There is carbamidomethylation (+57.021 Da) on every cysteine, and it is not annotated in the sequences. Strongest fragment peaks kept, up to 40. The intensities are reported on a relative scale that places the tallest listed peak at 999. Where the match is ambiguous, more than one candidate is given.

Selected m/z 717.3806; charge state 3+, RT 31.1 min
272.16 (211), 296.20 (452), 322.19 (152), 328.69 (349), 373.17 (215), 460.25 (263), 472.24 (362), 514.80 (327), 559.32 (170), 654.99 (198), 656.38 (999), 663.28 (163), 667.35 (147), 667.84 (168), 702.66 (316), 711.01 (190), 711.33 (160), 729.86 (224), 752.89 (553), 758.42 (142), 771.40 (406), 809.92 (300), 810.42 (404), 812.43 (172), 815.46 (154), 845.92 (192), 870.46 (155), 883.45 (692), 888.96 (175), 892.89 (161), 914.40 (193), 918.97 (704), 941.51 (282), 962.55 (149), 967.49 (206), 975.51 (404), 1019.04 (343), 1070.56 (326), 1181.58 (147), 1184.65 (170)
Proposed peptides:
- LSLAFNPSHLEAVDPVVEGR	0.99
PTMs: none | Bond coverage: 14 of 19 | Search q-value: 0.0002 | From protein: oxoglutarate dehydrogenase (succinyl-transferring) (sucA, Q1CZK3) | Position in protein: 331-350 | Organism: Myxococcus xanthus | Precursor neutral mass: 2149.120 Da | Specificity: one end was not made by the enzyme
Fragment assignments: 272.16 (int(SLA)) | 296.20 (b3-H2O) | 328.69 (y6(2+)) | 460.25 (y4) | 559.32 (y5) | 656.38 (y6) | 752.89 (y14(2+)) | 771.40 (y7) | 809.92 (y15(2+)) | 810.42 (y15(2+) M+1) | 812.43 (b8-H2O) | 870.46 (y8) | 883.45 (y16(2+)) | 918.97 (y17(2+)) | 941.51 (y9) | 967.49 (b9) | 975.51 (y18(2+)) | 1019.04 (y19(2+)) | 1070.56 (y10)

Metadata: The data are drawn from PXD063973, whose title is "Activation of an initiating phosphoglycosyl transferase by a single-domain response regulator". Sample: Myxococcus xanthus DK 1622. Sample details: strain: DK1622 background; material: cells. Digestion enzyme: trypsin. The measurements used Orbitrap Exploris 480 as the mass spectrometer and HCD for fragmentation.